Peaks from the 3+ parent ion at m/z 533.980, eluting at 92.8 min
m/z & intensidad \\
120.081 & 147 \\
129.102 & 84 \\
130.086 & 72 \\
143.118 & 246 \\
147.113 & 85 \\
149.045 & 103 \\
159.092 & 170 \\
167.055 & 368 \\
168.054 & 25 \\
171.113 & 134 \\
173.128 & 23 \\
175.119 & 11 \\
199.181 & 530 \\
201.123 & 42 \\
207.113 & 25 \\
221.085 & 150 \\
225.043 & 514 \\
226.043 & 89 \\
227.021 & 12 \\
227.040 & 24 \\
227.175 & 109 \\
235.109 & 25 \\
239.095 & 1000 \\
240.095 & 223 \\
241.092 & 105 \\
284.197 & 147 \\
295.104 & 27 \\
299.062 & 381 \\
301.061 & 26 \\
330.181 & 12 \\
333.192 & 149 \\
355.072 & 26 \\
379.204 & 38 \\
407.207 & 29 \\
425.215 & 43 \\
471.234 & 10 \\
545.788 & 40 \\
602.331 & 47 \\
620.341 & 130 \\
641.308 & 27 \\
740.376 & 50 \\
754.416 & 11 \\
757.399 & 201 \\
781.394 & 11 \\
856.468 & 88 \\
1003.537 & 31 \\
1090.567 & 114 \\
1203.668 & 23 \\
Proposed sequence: LLGILSFVHSTVWK, firm, 99%
Elemental formula: C78H122N18O18; Monoisotopic mass: 1598.9184 Da; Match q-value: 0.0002; Taxon: Arabidopsis thaliana; Precursor neutral mass: 1598.918 Da; Order not shown by the fragments: S10-V12
What each peak is:
147.113 y1
333.192 y2
620.341 y5
757.399 y6
379.204 y6^2
856.468 y7
1003.537 y8
1090.567 y9
545.788 y9^2
602.331 y10^2
227.175 b2
284.197 b3
129.102 y1-18
130.086 y1-17
740.376 y6-17
199.181 a2
425.215 int(VHST)
471.234 int(SFVH)
120.081 imm. F
159.092 imm. W

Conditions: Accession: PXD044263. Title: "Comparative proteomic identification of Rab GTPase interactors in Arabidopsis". Biological source: Arabidopsis thaliana. Sample conditions: strain: Col-0; material: roots; treatment: naphthyl acetic acid; dose: 5 µM; time: 3 days after treatment (17 days growth); medium: 0.3x Murashige and Skoog, 1% sucrose, liquid; extract: anti-GFP co-immunoprecipitation of crosslinked microsomes. Peptides were generated by digestion with trypsin. Instrument of acquisition: Q Exactive.